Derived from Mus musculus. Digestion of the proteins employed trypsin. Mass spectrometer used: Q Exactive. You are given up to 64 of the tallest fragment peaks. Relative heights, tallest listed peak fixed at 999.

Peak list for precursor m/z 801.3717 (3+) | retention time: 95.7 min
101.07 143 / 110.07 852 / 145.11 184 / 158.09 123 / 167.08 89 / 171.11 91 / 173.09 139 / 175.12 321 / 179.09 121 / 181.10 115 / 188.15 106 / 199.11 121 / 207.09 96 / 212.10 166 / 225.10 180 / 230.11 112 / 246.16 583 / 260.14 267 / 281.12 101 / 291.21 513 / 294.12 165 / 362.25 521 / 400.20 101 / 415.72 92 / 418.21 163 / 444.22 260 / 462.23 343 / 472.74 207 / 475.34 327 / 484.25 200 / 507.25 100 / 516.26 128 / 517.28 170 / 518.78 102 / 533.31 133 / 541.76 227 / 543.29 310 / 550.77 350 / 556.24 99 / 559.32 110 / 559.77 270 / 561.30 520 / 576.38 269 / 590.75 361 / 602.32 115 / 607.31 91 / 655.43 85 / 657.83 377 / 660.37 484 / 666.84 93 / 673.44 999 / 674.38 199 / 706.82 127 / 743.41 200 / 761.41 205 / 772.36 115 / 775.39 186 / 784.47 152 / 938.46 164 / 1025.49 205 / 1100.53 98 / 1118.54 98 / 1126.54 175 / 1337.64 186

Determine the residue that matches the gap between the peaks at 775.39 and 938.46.
Delta = 163.07; match: tyrosine (Y) (residue mass 163.06).

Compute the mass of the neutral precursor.
The m/z less the proton mass (1.00728), all multiplied by 3, is 2401.093 Da.

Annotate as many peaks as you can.
175.12 is y1 | 246.16 is y2 | 559.32 is y5 | 660.37 is y6 | 775.39 is y7 | 938.46 is y8 | 1025.49 is y9 | 1126.54 is y10 | 1337.64 is y12 | 260.14 is b1 | 462.23 is b3 | 561.30 is b4 | 674.38 is b5 | 761.41 is b6 | 158.09 is y1-NH3 | 772.36 is y14-H3PO4^2+ | 444.22 is b3-H2O | 543.29 is b4-H2O | 743.41 is b6-H2O | 484.25 is b8-H3PO4^2+ | 533.31 is a4 | 173.09 is TA internal | 207.09 is SH-H2O internal | 212.10 is PN internal | 225.10 is SH internal | 110.07 is immonium H | 145.11 is intact tag

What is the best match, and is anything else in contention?
(+144.10)-DTTVISHS(+79.97)PNTSYDTALEAR (confidence 0.99)